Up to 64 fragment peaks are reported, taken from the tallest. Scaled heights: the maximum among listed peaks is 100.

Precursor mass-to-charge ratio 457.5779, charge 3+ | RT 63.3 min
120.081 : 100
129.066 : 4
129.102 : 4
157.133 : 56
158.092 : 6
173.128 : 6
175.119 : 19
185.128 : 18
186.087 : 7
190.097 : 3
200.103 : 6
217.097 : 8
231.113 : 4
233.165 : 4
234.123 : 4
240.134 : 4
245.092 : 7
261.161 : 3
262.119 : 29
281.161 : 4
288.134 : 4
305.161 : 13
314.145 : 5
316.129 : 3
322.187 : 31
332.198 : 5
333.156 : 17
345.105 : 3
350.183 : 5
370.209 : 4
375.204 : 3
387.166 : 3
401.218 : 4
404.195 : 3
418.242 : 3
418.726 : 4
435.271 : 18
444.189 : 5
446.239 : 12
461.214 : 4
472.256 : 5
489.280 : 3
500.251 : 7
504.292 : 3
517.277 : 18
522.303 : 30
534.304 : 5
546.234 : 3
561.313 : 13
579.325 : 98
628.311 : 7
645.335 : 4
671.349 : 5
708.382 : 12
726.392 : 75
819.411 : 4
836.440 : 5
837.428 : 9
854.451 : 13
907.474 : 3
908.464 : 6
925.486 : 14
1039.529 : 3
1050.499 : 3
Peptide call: ALFNAQFGSIFR
Probability: 99%
Formula: C65H95N17O16
Calculated monoisotopic mass: 1369.7143 Da
Mass error: -1.7 ppm
Share of listed intensity explained: 88%
Backbone bonds with an ion: 10 of 11
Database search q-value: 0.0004
Protein's organism: Homo sapiens
Interpreted peaks: 120.081 (imm. F); 157.133 (a2); 158.092 (y1-NH3); 175.119 (y1); 185.128 (b2); 186.087 (NA internal); 200.103 (AQ internal); 233.165 (LF-CO internal); 234.123 (FN-CO internal); 261.161 (LF internal); 262.119 (FN internal); 281.161 (y5-H2O++); 305.161 (y2-NH3); 314.145 (NAQ internal); 322.187 (y2); 332.198 (b3); 333.156 (FNA internal); 375.204 (LFN internal); 404.195 (AQFG internal); 418.242 (y3-NH3); 418.726 (y7-H2O++); 435.271 (y3); 446.239 (b4); 461.214 (FNAQ internal); 489.280 (a5); 500.251 (b5-NH3); 504.292 (y4-H2O); 517.277 (b5); 522.303 (y4); 561.313 (y5-H2O); 579.325 (y5); 628.311 (b6-NH3); 645.335 (b6); 708.382 (y6-H2O); 726.392 (y6); 836.440 (y7-H2O); 837.428 (y7-NH3); 854.451 (y7); 907.474 (y8-H2O); 908.464 (y8-NH3); 925.486 (y8); 1039.529 (y9)

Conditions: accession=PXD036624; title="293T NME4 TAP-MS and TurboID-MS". The sample derives from Homo sapiens. Sample conditions: strain: HEK293T; material: cells; treatment: bait: NME4. Protease used: trypsin. Acquired on Q Exactive HF with HCD.